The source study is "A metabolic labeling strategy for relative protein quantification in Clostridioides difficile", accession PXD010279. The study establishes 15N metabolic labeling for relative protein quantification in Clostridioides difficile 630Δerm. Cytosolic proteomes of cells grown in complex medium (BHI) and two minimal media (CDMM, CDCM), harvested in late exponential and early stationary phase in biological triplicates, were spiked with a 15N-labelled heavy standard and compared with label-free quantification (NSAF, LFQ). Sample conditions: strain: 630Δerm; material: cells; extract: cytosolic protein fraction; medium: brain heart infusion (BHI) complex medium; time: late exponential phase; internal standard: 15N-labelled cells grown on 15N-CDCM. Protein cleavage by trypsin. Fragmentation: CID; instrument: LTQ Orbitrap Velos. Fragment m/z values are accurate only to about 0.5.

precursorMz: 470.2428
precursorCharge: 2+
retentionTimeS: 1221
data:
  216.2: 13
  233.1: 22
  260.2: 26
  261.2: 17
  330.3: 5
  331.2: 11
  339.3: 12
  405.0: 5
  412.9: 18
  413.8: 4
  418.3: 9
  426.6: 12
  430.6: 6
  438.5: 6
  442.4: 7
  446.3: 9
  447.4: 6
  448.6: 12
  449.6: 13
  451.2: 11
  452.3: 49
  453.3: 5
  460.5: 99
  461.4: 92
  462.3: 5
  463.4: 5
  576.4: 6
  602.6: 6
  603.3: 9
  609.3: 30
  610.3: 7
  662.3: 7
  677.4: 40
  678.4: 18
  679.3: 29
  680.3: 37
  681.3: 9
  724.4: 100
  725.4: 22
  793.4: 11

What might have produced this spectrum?
SKDYGELK (0.99)

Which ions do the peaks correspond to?
216.2,b2
260.2,y2
331.2,b3
446.3,y4
609.3,y5
610.3,y5 13C
662.3,b6-H2O
680.3,b6
681.3,b6 13C
724.4,y6
725.4,y6 13C
793.4,b7

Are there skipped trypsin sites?
1, on the C-terminal side of K2.

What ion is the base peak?
At m/z 724.4 the ion is y6, which denotes the last 6 residues (DYGELK), charge 1+.

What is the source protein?
Chorismate synthase (aroC, Q187E5), residues 91 to 98.